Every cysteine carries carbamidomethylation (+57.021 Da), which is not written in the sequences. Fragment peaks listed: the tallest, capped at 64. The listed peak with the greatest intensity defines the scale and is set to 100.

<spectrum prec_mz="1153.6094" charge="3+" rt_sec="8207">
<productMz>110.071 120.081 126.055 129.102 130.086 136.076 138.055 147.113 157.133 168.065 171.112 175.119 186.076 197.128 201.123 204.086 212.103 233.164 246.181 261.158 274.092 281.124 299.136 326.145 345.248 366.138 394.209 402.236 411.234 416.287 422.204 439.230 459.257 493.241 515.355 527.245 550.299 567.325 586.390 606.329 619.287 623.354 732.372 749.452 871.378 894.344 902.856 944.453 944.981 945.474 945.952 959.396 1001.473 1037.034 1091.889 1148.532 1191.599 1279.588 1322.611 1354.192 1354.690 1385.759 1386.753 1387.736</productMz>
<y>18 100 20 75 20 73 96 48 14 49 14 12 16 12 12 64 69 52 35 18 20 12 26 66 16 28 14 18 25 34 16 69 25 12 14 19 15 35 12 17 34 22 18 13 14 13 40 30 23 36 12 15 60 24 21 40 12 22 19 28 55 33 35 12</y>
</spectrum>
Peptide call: LAPNNLKPVVAEFYGSKEDPQTFYYAVAVVK picked at isotope +1, probability 90%
Cleavages seen: 10 of 30
Source protein: Serotransferrin (TF, P02787)
Precursor neutral mass: 3457.806 Da (M+1 peak)
Residues the ladder does not order: L1-L6, P8-D19, P20-Y24
Annotated peaks:
  120.081 immonium F
  129.102 y1-H2O
  130.086 y1-NH3
  136.076 immonium Y
  147.113 y1
  157.133 a2
  246.181 y2
  326.145 PNN internal
  345.248 y3
  416.287 y4
  439.230 PNNL internal
  493.241 b5-NH3
  515.355 y5
  567.325 PNNLK internal
  586.390 y6
  606.329 b6-NH3
  623.354 b6
  749.452 y7
  1037.034 b19++
  1191.599 b22-NH3++
  1354.192 y24++
  1354.690 y24++ 13C
  1385.759 y12
  1386.753 y12 13C

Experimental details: Sample: Homo sapiens. Spectra were acquired by HCD fragmentation.